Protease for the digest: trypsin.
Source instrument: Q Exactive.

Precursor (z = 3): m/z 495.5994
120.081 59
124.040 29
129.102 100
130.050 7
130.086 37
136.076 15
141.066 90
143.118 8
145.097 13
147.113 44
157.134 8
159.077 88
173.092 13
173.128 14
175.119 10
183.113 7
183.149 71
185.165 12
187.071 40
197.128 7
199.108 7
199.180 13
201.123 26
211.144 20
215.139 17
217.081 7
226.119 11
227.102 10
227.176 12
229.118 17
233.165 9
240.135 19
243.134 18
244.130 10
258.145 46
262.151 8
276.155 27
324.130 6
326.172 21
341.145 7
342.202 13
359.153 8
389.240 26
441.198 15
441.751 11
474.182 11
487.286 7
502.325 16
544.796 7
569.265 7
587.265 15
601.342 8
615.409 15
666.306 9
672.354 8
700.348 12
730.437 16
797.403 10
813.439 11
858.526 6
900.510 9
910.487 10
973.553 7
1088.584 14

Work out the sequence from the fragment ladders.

The precursor, m/z 495.5994 with charge state 3+, has neutral mass 1483.776 Da.

y series, C-terminal residue first, counted from water plus a proton (19.018):
y1 147.113: +128.095 = K
y2 276.155: +129.042 = E
y3 389.240: +113.085 = L/I
y4 502.325: +113.085 = L/I
y5 615.409: +113.084 = L/I
y6 730.437: +115.028 = D
y7 858.526: +128.089 = K
y8 973.553: +115.027 = D
y9 1088.584: +115.031 = D
From the last y ion to the intact peptide (MH+): 396.20 = a stretch of undetermined residues

That gives [396.20]DDKDLLLEK; these steps do not settle the rest. L is written for L/I.

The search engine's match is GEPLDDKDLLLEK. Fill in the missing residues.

- GEPL: calculated 396.201, observed 396.20
Total: 1483.777 Da calculated, 1483.776 Da from the precursor.

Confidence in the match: firm
What each peak is:
* 129.102 = y1-H2O
* 159.077 = a2
* 258.145 = y2-H2O
* 147.113 = y1
* 187.071 = b2
* 130.086 = y1-NH3
* 276.155 = y2
* 389.240 = y3
* 326.172 = int(PLD)
* 730.437 = y6
* 502.325 = y4
* 441.198 = int(PLDD)
* 615.409 = y5
* 1088.584 = y9
* 342.202 = int(DLL)
* 474.182 = int(DDKD)
* 359.153 = int(DDK)
* 601.342 = y10++
* 544.796 = y9++
* 487.286 = y8++
* 973.553 = y8
* 858.526 = y7